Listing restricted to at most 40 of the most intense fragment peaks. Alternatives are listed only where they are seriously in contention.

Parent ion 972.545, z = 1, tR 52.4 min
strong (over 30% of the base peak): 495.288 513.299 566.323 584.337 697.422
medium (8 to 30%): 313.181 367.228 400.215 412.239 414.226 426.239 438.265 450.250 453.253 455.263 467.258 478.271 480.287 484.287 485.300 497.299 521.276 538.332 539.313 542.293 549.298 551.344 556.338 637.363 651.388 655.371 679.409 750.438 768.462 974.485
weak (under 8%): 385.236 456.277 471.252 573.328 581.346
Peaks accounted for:
  313.181 internal AQL
  400.215 b4
  485.300 a5
  495.288 b5-H2O
  513.299 b5
  556.338 a6
  566.323 b6-H2O
  573.328 y5
  584.337 b6
  679.409 b7-H2O
  697.422 b7
  750.438 b8-H2O
  768.462 b8
Suggested sequence: TVAQLAIAW - high, 99%
Mods: none | Monoisotopic mass: 971.5440 Da | Matched intensity: 58% | Backbone bonds with an ion: 5 of 8 | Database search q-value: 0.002 | From protein: Voltage-gated potassium channel subunit beta-3 (KCNAB3, O43448) | Residues: 343-351 | Species: Homo sapiens | Neutral mass: 971.538 Da

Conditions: The sample material stems from Homo sapiens. The sample: material: pleural effusion cells; clinical group: epithelioid malignant pleural mesothelioma; extract: HLA class I peptides (W6/32 immunoprecipitation). No protease step here; the peptides were measured undigested. Instrument = Bruker Daltonics timsTOF series.